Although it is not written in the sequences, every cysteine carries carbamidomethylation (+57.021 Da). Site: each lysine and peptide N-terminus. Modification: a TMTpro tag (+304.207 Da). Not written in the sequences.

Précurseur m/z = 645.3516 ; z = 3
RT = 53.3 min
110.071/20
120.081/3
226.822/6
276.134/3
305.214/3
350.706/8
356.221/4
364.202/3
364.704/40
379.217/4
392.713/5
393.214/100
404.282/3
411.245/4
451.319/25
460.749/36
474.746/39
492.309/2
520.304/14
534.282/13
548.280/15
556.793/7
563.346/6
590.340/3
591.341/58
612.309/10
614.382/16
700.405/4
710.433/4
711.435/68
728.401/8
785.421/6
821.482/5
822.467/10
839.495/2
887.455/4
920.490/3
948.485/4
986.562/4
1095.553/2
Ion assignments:
110.071	Imm-H
120.081	Imm-F
276.134	internal-FQ
305.214	intact tag
356.221	y3(2+)
364.704	b5(2+)
393.214	b6(2+)
451.319	y1
474.746	b7(2+)
492.309	a3
520.304	b3
548.280	b8(2+)
563.346	a4
591.341	b4
612.309	b9(2+)
614.382	y2
700.405	a5
711.435	y3
728.401	b5
785.421	b6
821.482	y4-18
822.467	y4-17
839.495	y4
920.490	a7
948.485	b7
986.562	y5
1095.553	b8
Interpretation: GSAAHGYFQPYK
P(correct): 99%
Modifications: only the fixed ones; Formula: C78[13C]14H134N18[15N]4O23; Theoretical neutral mass: 1933.0343 Da; Matched intensity: 83%; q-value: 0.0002; Precursor neutral mass: 1933.033 Da

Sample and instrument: Enzymatic digestion was performed using trypsin. The instrument in this experiment was Orbitrap Fusion Lumos.